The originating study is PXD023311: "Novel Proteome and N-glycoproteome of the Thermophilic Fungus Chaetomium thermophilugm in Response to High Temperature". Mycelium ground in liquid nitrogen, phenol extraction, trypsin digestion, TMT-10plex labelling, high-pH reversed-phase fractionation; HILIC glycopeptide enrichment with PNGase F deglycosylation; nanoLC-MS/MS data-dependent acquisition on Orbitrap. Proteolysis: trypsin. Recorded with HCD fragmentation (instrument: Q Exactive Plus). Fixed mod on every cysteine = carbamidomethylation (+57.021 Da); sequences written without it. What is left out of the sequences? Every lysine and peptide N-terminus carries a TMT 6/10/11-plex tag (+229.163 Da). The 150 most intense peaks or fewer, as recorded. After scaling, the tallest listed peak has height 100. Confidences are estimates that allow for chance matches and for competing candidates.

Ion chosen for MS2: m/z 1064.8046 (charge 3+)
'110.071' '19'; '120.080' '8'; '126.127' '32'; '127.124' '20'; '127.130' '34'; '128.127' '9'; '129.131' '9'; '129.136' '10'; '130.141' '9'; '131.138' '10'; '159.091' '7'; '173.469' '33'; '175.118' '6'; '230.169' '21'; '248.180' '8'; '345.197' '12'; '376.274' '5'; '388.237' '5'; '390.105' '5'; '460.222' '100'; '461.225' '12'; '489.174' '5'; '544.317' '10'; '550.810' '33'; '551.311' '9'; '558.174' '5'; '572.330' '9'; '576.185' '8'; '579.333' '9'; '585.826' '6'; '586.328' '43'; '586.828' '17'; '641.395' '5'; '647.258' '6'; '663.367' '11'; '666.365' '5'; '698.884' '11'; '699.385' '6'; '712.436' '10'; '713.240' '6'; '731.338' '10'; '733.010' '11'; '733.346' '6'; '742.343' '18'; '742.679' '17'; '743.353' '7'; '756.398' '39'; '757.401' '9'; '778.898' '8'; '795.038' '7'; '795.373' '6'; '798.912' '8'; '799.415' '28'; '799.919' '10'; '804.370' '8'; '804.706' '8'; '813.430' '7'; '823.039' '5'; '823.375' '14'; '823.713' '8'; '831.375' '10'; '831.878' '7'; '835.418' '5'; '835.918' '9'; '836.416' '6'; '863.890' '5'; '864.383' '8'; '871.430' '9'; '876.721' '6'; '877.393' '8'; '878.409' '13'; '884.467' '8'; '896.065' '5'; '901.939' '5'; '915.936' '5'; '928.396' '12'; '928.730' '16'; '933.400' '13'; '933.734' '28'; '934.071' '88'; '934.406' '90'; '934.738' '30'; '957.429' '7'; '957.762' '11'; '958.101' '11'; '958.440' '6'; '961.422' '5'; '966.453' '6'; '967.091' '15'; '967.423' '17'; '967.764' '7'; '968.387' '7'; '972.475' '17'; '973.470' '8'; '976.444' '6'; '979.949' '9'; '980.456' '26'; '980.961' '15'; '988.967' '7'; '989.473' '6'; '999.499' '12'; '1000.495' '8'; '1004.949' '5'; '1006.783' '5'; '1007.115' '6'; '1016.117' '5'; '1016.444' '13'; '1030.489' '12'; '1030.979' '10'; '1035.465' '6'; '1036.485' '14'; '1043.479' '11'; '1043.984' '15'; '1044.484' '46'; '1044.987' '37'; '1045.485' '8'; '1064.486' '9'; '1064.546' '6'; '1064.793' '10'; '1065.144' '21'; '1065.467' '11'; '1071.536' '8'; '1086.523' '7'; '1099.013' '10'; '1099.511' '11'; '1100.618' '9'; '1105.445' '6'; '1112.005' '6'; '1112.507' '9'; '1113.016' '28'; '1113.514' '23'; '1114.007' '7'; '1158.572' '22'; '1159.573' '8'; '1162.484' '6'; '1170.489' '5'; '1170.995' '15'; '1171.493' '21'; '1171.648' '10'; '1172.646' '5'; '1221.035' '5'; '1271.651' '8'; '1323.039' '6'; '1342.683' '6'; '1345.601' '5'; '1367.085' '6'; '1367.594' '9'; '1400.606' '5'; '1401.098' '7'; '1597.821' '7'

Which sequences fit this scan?
- DDPWKAPGACNCEQHWGCGDVFGA - 99%

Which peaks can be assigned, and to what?
460.222 [b2]; 1044.484 [b14^2]; 586.328 [b6^2]; 1044.987 [b14^2+i]; 127.130 [tag reporter]; 550.810 [b5^2]; 126.127 [tag reporter]; 1113.016 [b15^2]; 980.456 [b13^2]; 1113.514 [b15^2+i]; 230.169 [cleaved tag]; 127.124 [tag reporter]; 110.071 [H immonium]; 586.828 [b6^2+i]; 980.961 [b13^2+i]; 345.197 [b1]; 461.225 [b2+i]; 663.367 [b8^2]; 698.884 [b9^2]; 1171.648 [b6]; 129.136 [tag reporter]; 712.436 [int(PWKA)]; 131.138 [tag reporter]; 130.141 [tag reporter]; 1100.618 [b5]; 129.131 [tag reporter]; 835.918 [b11^2]; 128.127 [tag reporter]; 551.311 [b5^2+i]; 1045.485 [b14^2+2i]; 120.080 [F immonium]; 778.898 [b10^2]; 159.091 [W immonium]; 968.387 [y9]; 1401.098 [b20^2+i]; 1114.007 [b15^2+2i]; 1105.445 [y10]; 836.416 [b11^2+i]; 699.385 [b9^2+i]; 390.105 [int(GCGD)]; 915.936 [b12^2]; 641.395 [int(PWK)]; 1172.646 [b6+i]; 1400.606 [b20^2]